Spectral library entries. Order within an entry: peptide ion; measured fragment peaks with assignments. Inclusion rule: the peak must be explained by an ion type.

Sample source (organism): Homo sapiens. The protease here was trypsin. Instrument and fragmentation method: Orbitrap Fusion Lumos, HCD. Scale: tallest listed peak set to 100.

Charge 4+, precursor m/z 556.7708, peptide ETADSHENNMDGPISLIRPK
213.087 | 9 (b2-18)
244.165 | 9 (y2)
400.267 | 10 (y3)
462.306 | 19 (y8(2+))
490.689 | 6 (b9-18(2+))
490.816 | 35 (y9(2+))
513.351 | 33 (y4)
548.330 | 31 (y10(2+))
613.850 | 6 (y11(2+))
626.435 | 26 (y5)
641.652 | 7 (y17(3+))
665.330 | 8 (y18(3+))
665.664 | 12 (y18(3+) M+1)
713.467 | 100 (y6)
752.284 | 6 (b7-18)
826.551 | 21 (y7)
866.327 | 13 (b8-18)
923.603 | 8 (y8)
980.370 | 40 (b9-18)
980.623 | 8 (y9)
Probability correct: 99%

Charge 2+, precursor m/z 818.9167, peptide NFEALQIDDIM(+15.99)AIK
147.112 | 24 (y1)
234.123 | 41 (a2)
245.091 | 12 (b2-17)
262.118 | 100 (b2)
331.235 | 14 (y3)
348.154 | 16 (internal-FEA)
391.160 | 52 (b3)
445.172 | 17 (b4-17)
462.197 | 44 (b4)
575.283 | 14 (b5)
821.405 | 33 (y7)
934.487 | 28 (y8)
998.549 | 14 (y9-64)
1045.526 | 28 (y9-17)
1062.546 | 22 (y9)
Probability correct: 99%